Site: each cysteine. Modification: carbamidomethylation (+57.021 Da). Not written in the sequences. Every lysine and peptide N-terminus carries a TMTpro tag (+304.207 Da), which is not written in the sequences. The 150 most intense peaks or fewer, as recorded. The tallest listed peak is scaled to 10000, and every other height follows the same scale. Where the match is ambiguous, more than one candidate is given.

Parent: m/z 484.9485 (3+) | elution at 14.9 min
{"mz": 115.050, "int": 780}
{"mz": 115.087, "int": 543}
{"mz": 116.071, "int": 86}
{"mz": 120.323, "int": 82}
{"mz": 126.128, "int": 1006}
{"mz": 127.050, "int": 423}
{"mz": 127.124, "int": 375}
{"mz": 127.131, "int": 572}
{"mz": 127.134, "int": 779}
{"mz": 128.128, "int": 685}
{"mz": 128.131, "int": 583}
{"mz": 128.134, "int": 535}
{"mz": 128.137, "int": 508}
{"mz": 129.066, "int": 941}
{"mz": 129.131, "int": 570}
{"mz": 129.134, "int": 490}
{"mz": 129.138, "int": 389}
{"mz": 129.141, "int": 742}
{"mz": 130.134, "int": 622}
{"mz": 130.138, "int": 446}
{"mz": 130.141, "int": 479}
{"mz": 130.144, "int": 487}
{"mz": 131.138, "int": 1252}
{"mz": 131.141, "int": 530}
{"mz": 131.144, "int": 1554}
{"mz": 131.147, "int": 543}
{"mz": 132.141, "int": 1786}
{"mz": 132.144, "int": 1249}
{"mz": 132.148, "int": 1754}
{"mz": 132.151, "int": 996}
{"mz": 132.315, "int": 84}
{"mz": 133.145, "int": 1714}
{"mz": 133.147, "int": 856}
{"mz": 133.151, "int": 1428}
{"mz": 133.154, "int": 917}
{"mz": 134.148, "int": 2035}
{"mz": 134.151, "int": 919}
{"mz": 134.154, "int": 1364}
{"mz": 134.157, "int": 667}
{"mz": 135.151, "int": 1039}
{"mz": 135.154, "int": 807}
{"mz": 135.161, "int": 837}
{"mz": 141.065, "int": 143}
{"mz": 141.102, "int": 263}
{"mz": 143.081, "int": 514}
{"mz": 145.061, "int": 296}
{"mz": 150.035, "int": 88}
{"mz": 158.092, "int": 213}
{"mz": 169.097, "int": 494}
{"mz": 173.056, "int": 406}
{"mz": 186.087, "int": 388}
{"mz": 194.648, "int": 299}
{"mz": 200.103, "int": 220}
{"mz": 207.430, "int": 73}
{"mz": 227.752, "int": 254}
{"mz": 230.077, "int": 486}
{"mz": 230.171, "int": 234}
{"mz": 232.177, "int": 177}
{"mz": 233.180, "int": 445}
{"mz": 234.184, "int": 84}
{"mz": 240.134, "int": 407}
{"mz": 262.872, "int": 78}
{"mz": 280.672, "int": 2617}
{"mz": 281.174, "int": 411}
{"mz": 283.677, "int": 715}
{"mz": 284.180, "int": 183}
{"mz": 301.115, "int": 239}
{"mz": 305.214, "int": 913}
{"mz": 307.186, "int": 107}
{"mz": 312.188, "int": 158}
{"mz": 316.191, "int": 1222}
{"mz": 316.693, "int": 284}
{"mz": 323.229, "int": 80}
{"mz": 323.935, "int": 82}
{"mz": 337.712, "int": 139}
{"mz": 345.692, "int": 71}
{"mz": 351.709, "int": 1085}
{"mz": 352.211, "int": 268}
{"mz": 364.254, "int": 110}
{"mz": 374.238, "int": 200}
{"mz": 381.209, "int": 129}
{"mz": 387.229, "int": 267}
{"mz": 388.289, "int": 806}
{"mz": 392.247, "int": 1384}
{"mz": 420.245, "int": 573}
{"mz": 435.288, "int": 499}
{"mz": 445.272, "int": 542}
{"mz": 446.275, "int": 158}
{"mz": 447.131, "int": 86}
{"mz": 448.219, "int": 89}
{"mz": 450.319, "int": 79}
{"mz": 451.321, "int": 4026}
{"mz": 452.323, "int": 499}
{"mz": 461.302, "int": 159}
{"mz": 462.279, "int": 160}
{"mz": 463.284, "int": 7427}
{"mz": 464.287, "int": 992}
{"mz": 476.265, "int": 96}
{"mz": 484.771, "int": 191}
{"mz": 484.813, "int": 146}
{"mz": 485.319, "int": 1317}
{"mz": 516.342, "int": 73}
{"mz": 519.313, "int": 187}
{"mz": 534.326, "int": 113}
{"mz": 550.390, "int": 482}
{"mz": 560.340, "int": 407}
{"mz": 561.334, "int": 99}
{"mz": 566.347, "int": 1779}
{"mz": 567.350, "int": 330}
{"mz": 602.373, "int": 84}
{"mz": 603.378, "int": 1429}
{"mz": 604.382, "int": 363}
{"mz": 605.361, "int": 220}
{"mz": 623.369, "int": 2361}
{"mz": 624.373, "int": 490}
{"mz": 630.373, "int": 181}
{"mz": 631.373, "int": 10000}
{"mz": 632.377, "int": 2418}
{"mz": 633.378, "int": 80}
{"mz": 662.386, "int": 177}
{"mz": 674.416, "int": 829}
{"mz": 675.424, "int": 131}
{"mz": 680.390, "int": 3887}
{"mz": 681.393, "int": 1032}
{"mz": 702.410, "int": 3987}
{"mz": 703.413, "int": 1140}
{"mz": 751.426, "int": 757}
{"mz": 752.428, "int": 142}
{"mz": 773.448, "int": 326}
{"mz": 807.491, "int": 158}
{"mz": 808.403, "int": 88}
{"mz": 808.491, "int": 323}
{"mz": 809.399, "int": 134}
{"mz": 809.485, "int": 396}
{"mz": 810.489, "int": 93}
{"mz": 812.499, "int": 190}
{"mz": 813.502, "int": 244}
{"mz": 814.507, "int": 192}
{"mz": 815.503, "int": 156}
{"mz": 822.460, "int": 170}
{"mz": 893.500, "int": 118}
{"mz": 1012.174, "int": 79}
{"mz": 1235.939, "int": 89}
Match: SAPAAAGGDK
Assignment confidence: confident
Mods: only the fixed ones | Calculated monoisotopic mass: 1451.8229 Da | Error: +0.5 ppm | From protein: Neurabin-2 (PPP1R9B, Q96SB3) | Protein positions: 154-163 | Neutral mass: 1451.824 Da | Order not fixed by the main ion series: none
What each peak is: 115.050 [internal GG], 115.087 [internal AA-CO], 126.128 [reporter], 127.124 [reporter], 127.131 [reporter], 127.134 [reporter], 128.128 [reporter], 128.131 [reporter], 128.134 [reporter], 128.137 [reporter], 129.066 [internal AG], 129.131 [reporter], 129.134 [reporter], 129.138 [reporter], 129.141 [reporter], 130.134 [reporter], 130.138 [reporter], 130.141 [reporter], 130.144 [reporter], 131.138 [reporter], 131.141 [reporter], 131.144 [reporter], 131.147 [reporter], 132.141 [reporter], 132.144 [reporter], 132.148 [reporter], 132.151 [reporter], 133.145 [reporter], 133.147 [reporter], 133.151 [reporter], 133.154 [reporter], 134.148 [reporter], 134.151 [reporter], 134.154 [reporter], 134.157 [reporter], 135.151 [reporter], 135.154 [reporter], 135.161 [reporter], 141.102 [internal AP-CO], 143.081 [internal AA], 145.061 [internal GD-CO], 169.097 [internal AP], 173.056 [internal GD], 186.087 [internal AGG], 200.103 [internal AAG], 230.077 [internal GGD], 240.134 [internal APA], 283.677 [y2 2+], 284.180 [y2 2+ 13C], 301.115 [internal AGGD], 305.214 [tag ion], 312.188 [y3 2+], 364.254 [a1], 392.247 [b1], 435.288 [a2], 445.272 [b2-H2O], 446.275 [b2-H2O 13C], 451.321 [y1], 452.323 [y1 13C], 463.284 [b2], 464.287 [b2 13C], 560.340 [b3], 566.347 [y2], 567.350 [y2 13C], 603.378 [a4], 604.382 [a4 13C], 605.361 [y3-H2O], 623.369 [y3], 624.373 [y3 13C], 631.373 [b4], 632.377 [b4 13C], 633.378 [b4 13C2], 662.386 [y4-H2O], 674.416 [a5], 675.424 [a5 13C], 680.390 [y4], 681.393 [y4 13C], 702.410 [b5], 703.413 [b5 13C], 751.426 [y5], 752.428 [y5 13C], 773.448 [b6], 822.460 [y6], 893.500 [y7]

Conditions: Sample from Homo sapiens. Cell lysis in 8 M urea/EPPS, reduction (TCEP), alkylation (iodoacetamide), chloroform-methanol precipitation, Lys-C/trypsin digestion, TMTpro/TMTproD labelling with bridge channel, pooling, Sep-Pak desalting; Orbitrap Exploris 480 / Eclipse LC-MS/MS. Experimental condition: material: cells. enzyme=trypsin. Precursors were fragmented using HCD.